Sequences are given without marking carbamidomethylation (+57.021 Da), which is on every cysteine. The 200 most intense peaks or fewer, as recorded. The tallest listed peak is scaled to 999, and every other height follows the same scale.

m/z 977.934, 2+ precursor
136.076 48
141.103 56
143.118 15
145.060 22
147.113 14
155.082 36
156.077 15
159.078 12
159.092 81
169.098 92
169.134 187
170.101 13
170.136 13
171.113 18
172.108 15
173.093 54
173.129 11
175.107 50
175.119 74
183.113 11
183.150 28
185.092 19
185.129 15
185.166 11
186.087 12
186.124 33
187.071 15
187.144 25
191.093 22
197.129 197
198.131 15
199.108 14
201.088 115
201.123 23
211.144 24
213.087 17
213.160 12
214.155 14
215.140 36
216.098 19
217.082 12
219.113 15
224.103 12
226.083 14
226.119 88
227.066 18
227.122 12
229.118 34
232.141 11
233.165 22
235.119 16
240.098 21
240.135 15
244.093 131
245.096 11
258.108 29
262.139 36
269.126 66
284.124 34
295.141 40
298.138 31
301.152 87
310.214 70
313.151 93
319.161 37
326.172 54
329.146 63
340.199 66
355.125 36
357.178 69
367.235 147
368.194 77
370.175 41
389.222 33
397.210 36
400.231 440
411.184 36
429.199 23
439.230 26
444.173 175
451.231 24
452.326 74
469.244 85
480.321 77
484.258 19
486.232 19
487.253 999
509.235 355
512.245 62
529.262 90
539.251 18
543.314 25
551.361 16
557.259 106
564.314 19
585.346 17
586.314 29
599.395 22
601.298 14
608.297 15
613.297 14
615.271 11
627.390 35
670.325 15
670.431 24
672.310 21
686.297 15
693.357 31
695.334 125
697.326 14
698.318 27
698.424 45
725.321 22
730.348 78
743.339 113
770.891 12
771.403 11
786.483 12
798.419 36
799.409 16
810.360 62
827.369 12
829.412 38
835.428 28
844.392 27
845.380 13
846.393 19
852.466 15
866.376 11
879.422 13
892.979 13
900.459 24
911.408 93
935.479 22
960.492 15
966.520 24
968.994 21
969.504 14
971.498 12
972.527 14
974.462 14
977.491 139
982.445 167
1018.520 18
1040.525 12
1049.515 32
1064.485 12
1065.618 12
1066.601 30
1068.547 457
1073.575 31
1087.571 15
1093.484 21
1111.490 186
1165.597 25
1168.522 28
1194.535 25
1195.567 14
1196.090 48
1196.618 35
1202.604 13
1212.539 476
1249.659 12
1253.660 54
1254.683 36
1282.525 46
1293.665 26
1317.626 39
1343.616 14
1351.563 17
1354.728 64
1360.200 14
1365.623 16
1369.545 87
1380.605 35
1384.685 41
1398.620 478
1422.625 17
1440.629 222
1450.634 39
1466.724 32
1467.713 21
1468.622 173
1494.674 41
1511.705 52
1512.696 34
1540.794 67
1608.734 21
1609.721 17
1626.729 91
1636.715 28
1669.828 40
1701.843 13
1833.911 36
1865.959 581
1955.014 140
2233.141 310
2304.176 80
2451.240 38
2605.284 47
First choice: AEQDLWTEATDSVPAGSGV and a sodium ion in place of a proton (+21.982 Da), position not fixed by the fragments
Conf.: good
From protein: Secreted protein (SRIMR7_19765, A0ABY3Z354); Position in protein: 26-44
Ions assigned: y6 (487.253); y14 (1398.620); y13 (1212.539); a13 (1440.629); y12 (1111.490); b4 (444.173); b13 (1468.622); y11 (982.445); b2 (201.088); b6 (743.339); b5 (557.259); internal-PAGS (313.151); y10 (911.408); y16 (1626.729); a5 (529.262); internal-PAG (226.119); b12 (1369.545); a3 (301.152); y6-H2O (469.244); immonium W (159.092); internal-QDL (357.178); b3 (329.146); y9 (810.360); a2 (173.093); y15 (1511.705); y2 (175.107); b11 (1282.525); internal-PAGSG (370.175); y4 (319.161); y3 (262.139); y14-H2O (1380.605); y15 isotope (1512.696); y7 (586.314); b15 (1636.715); b7 (844.392); y13-H2O (1194.535); b6-H2O (725.321); y16-H2O (1608.734); y12-H2O (1093.484); internal-AGS (216.098); b5-H2O (539.251); b7-NH3 (827.369); internal-PAG isotope (227.122)

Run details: Sample source (organism): Streptomyces rimosus subsp. rimosus. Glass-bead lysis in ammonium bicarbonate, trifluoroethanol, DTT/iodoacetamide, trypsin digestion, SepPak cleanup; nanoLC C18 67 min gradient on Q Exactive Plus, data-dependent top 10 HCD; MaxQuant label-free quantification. The sample: material: cells. Proteins were cut into peptides with trypsin. Charge deconvolution was applied to those fragments whose charge was readable.